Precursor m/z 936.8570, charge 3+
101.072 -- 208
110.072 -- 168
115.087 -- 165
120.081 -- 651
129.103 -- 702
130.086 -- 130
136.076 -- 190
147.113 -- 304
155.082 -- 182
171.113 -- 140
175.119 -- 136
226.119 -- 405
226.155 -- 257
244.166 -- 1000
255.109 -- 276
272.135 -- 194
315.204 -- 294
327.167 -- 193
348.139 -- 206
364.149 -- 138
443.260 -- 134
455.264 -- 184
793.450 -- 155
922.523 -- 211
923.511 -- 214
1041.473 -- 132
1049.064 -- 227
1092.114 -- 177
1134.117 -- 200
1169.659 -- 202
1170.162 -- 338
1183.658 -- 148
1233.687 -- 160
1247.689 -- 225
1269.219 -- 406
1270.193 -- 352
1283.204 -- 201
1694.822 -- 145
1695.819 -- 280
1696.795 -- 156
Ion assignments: y1 at 147.113, y2 at 244.166, y3 at 315.204, y4 at 443.260, y24^2 at 1269.219, b2 at 272.135, b14^2 at 793.450, b19^2 at 1049.064, b21^2 at 1134.117, b22^2 at 1183.658, b23^2 at 1247.689, b24^2 at 1283.204, y1-H2O at 129.103, y1-NH3 at 130.086, y2-H2O at 226.155, b2-NH3 at 255.109, PG internal at 155.082, AV internal at 171.113, QP internal at 226.119, TQP internal at 327.167, immonium Q at 101.072, immonium F at 120.081, immonium Y at 136.076
Candidates, best first: {"DRPGSFLYIRPAVIGTQPQLGVQAPK": "90%"}
Molecular formula: C128H206N36O35
Precursor mass error: +1.6 ppm
Bond coverage: 8 of 25
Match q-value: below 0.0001
Protein's organism: Neurospora crassa
Neutral mass: 2807.549 Da

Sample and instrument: Sample: Neurospora crassa. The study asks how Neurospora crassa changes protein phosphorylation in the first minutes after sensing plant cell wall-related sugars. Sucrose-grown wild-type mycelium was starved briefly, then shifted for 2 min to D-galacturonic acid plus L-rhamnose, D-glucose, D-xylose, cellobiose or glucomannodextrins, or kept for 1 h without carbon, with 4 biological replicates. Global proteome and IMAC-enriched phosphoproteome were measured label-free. Sample conditions: strain: FGSC 2489; genotype: wild type; medium: Vogel's salts, pre-grown on 2% sucrose; treatment: D-galacturonic acid + L-rhamnose; dose: 1 mM each; time: 2 minute. Proteolysis: trypsin. Spectrometer: Q Exactive.